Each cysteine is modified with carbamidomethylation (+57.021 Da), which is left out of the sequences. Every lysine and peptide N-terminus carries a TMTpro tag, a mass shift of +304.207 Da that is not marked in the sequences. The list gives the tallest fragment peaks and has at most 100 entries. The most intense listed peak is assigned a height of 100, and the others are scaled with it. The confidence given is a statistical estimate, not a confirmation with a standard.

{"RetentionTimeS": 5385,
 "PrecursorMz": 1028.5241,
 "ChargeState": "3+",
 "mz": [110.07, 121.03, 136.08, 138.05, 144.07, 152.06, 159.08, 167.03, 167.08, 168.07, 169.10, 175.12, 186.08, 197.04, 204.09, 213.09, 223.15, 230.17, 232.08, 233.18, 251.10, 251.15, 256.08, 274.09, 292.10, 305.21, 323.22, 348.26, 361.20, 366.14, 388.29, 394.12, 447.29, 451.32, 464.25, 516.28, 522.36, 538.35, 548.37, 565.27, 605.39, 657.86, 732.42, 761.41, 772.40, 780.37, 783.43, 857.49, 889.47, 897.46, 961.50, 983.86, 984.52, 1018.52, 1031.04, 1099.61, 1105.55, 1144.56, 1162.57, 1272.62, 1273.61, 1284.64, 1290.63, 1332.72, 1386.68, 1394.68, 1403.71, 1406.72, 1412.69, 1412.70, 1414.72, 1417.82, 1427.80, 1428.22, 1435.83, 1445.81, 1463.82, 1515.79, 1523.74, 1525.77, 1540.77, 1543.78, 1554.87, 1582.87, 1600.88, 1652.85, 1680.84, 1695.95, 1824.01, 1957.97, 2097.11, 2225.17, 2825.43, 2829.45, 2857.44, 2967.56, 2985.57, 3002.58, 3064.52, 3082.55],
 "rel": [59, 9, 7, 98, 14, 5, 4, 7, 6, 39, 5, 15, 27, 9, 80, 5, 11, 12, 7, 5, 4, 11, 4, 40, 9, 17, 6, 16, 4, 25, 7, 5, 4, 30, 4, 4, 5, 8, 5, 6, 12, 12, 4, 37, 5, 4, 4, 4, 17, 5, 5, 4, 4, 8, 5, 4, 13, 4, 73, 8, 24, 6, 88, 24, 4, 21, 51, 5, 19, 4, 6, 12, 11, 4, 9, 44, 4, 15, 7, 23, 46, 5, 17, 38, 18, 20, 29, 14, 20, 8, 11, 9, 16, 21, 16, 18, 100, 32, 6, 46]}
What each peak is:
mz,ion
110.07,H immonium
175.12,y1
223.15,internal-IH-CO
251.15,internal-IH
305.21,tag ion
464.25,y4
516.28,b6-H3PO4^2
565.27,b6^2
761.41,y7
772.40,b10^2
889.47,y8
897.46,b12^2
961.50,b13^2
1018.52,y9
1105.55,y10
1144.56,y11-H2O
1162.57,y11
1272.62,y12-H2O
1273.61,y12-NH3
1284.64,y23-H3PO4^2
1290.63,y12
1332.72,b9-H3PO4
1386.68,y13-NH3
1403.71,y13
1412.69,b9-H2O
1445.81,b10-H3PO4
1515.79,a10
1523.74,y14-NH3
1525.77,b10-H2O
1540.77,y14
1543.78,b10
1582.87,b11-H3PO4
1652.85,a11
1680.84,b11
1695.95,b12-H3PO4
1824.01,b13-H3PO4
2097.11,b16-H3PO4
2225.17,b17-H3PO4
Top candidate: LRS(ph)MQELSTIHIQGSEQPSLTTSR
Confidence in the match: 0.99
Not ruled out: none found
Modifications: phosphorylation on S3; Formula: C120[13C]7H217N36[15N]2O46PS; Intensity explained: 46%; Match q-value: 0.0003; Species: Rattus norvegicus; Observed mass: 3082.550 Da; Order taken from the database: L1-E6, L7-I10, P18-L20, T21-S23

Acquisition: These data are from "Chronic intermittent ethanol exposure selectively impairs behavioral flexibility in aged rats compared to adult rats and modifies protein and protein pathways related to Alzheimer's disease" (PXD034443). Source organism: Rattus norvegicus. Sample conditions: material: hippocampus; time: aged (70 weeks old at start); extract: phosphopeptide enrichment; tmt mix: ethanol gavage and water gavage rats; fraction: 5. The proteins were cleaved with trypsin. Acquisition instrument: Q Exactive HF.